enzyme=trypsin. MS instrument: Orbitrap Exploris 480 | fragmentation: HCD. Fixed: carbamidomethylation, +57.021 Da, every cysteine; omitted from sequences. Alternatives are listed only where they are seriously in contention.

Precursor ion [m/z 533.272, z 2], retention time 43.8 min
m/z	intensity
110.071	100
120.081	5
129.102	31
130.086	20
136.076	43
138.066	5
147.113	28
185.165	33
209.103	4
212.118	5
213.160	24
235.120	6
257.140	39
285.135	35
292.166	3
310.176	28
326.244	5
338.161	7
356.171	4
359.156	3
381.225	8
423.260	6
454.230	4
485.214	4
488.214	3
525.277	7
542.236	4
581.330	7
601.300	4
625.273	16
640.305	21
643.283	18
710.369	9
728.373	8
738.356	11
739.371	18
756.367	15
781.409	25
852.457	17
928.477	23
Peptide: HFAEGTLYK, 0.99
Bonds covered: 8 of 8; Precursor neutral mass: 1064.529 Da; Order not shown by the fragments: none
Marked peaks:
mz,ion
147.113,y1+ +K
310.176,y2+ +Y
423.260,y3+ +L
581.330,y5+ +GT
710.369,y6+ +E
781.409,y7+ +A
928.477,y8+ +F
285.135,b2+ +HF
356.171,b3+ +A
485.214,b4+ +E
542.236,b5+ +G
643.283,b6+ +T
756.367,b7+ +L
129.102,y1-H2O+
130.086,y1-NH3+
292.166,y2-H2O+
338.161,b3-H2O+
625.273,b6-H2O+
738.356,b7-H2O+
257.140,a2+
728.373,a7+
359.156,int AEGT
110.071,Imm-H
120.081,Imm-F
136.076,Imm-Y